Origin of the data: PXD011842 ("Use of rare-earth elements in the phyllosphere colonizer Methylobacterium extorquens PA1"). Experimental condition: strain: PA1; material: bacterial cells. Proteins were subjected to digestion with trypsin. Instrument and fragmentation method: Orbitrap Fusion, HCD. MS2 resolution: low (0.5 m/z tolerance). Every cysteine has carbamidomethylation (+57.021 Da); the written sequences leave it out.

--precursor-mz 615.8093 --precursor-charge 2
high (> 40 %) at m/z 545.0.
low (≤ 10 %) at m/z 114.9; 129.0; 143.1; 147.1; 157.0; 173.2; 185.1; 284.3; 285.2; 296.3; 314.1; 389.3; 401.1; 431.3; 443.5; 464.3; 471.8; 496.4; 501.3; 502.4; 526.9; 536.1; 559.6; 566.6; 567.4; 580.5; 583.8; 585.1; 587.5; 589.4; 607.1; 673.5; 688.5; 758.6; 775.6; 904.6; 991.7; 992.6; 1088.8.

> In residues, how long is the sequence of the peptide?
It contains 12 residues.

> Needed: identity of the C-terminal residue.
K (lysine).

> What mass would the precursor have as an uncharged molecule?
The value is 1229.604 Da, the product of (m/z − 1.00728) and 2.

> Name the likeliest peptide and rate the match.
* AAPSESVSAFHK | 99%

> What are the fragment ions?
284.3 [y2]; 431.3 [y3]; 502.4 [y4]; 589.4 [y5]; 688.5 [y6]; 775.6 [y7]; 904.6 [y8]; 991.7 [y9]; 496.4 [y9++]; 1088.8 [y10]; 545.0 [y10++]; 580.5 [y11++]; 143.1 [b2]; 536.1 [y10-H2O++]; 607.1 [precursor-H2O++]; 992.6 [y9 13C]